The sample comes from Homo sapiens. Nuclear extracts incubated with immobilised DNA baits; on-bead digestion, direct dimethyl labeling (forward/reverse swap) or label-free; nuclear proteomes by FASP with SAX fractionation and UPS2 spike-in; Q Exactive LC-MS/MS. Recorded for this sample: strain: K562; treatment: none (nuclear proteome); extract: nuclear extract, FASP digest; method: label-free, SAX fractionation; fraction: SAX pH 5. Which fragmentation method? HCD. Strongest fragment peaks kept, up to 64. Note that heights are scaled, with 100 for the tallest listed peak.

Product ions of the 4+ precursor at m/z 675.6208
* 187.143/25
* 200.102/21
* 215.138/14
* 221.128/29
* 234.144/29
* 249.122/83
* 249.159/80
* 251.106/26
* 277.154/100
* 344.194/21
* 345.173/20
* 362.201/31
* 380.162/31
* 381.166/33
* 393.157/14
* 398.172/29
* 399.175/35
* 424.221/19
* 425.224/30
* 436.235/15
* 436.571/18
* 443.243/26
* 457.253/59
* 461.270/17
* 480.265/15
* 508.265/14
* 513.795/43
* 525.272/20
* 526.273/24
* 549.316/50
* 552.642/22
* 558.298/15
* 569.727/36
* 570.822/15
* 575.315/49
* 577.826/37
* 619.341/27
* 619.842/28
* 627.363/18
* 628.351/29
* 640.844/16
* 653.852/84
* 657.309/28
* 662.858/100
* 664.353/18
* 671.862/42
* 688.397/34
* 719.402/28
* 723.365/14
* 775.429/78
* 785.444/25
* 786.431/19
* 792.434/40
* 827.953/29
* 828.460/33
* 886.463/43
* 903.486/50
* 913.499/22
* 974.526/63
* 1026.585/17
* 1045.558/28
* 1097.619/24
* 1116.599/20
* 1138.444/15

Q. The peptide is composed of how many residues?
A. Number of residues: 26.

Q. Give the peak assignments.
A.
200.10,QA internal
234.14,y2
344.19,y3-H2O
345.17,y3-NH3
362.20,y3
443.24,y8-H2O++
457.25,b8++
461.27,y4
513.80,b9++
549.32,b10++
575.32,y5
577.83,b11++
619.34,b12-H2O++
619.84,b12-H2O++ 13C
628.35,b12++
662.86,b13-H2O++
671.86,b13++
688.40,y6
719.40,b14-H2O++
775.43,y7
785.44,b7
792.43,b15++
827.95,b16++
828.46,b16++ 13C
886.46,y8-NH3
903.49,y8
913.50,b8
974.53,y9
1026.59,b9
1045.56,y10
1097.62,b10
1116.60,y11

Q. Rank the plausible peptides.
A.
1. LGHLHQVQLAGTSLQAAAQSLNVQSK, probability 99%

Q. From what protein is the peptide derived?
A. POU domain, class 2, transcription factor 1 (POU2F1, P14859), residues 48 to 73.